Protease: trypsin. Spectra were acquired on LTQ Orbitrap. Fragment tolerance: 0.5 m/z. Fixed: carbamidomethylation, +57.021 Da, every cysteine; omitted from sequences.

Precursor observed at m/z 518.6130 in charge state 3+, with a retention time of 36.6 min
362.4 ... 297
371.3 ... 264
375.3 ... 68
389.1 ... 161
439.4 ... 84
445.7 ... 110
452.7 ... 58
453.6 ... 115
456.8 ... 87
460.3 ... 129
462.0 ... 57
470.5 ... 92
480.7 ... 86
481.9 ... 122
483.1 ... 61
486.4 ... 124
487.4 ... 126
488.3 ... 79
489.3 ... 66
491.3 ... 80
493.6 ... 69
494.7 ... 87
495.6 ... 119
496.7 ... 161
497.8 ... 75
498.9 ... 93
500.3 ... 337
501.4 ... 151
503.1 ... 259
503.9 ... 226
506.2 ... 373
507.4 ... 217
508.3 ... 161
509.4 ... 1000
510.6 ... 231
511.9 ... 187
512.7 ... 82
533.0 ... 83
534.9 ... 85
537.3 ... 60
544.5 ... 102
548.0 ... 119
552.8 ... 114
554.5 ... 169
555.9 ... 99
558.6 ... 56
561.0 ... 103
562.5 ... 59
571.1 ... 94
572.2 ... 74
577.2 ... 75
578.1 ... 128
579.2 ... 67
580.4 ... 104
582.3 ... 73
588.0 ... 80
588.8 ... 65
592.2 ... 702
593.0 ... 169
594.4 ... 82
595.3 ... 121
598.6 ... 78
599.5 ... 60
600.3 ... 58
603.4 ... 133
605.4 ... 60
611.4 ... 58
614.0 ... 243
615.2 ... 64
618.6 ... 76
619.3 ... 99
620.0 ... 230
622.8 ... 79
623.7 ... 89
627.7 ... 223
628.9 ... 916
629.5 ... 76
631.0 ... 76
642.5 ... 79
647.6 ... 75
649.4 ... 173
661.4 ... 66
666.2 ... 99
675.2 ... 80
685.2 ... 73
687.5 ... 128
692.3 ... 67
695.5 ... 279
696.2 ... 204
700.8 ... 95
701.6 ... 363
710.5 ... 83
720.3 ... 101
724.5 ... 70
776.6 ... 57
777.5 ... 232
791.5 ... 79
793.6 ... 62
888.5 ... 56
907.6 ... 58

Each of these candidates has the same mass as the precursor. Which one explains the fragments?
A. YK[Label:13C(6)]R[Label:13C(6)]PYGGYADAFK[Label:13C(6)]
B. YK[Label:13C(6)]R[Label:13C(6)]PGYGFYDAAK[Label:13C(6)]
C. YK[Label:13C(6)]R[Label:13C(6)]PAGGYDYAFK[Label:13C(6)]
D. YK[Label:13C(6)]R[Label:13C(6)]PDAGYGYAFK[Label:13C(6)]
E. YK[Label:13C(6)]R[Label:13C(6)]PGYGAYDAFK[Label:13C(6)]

E, peptide YK[Label:13C(6)]R[Label:13C(6)]PGYGAYDAFK[Label:13C(6)].

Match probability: 0.99
Peak labels: 371.3 = y3+; 460.3 = b3+; 486.4 = y4+; 534.9 = b9++; 548.0 = y10++; 592.2 = b10++; 628.9 = y11++; 649.4 = y5+; 696.2 = y12++; 701.6 = b12++; 720.3 = y6+; 777.5 = b6+ or y7+